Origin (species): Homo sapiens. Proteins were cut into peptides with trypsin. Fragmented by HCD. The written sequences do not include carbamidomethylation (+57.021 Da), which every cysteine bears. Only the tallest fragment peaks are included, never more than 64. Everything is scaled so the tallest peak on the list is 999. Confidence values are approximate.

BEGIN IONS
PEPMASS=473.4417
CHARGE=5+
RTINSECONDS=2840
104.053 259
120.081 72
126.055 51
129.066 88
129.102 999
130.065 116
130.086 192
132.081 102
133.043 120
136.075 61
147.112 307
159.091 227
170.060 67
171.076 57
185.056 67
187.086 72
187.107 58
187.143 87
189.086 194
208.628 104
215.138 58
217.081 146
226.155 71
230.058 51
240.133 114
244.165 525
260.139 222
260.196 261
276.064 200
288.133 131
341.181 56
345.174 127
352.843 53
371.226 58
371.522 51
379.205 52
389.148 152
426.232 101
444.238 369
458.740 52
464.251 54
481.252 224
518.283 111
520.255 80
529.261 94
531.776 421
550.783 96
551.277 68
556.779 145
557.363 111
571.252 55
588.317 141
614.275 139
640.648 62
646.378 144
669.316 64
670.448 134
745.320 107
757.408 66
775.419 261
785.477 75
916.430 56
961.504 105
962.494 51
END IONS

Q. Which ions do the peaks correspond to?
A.
147.112 y(1)
260.196 y(2)
518.283 y(4)
646.378 y(5)
775.419 y(6)
961.504 y(7)
481.252 y(7)^2+
531.776 y(8)^2+
588.317 y(9)^2+
640.648 y(16)^3+
217.081 b(2)
345.174 b(3)
444.238 b(4)
529.261 b(10)^2+
129.102 y(1)-H2O
130.086 y(1)-NH3
371.226 y(3)-H2O
757.408 y(6)-H2O
379.205 y(6)-H2O^2+
426.232 b(4)-H2O
520.255 b(10)-H2O^2+
189.086 a(2)
187.143 LT-CO internal
215.138 LT internal
260.139 TW-CO internal
288.133 TW internal
341.181 PDK internal
614.275 PDKADS internal
104.053 M immonium
159.091 W immonium

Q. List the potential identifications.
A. SEKVPDKADSMLTWEKEELK [very high]

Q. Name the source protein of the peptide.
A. Tektin-like protein 1 (TEKTL1, Q8IYK2), residues 188 to 207.

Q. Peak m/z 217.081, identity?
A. m/z 217.081 is identified as b(2), representing the first 2 residues (SE), charge 1+.

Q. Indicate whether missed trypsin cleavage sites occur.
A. No cut occurred after K3, K7 and K16, so the count is 3.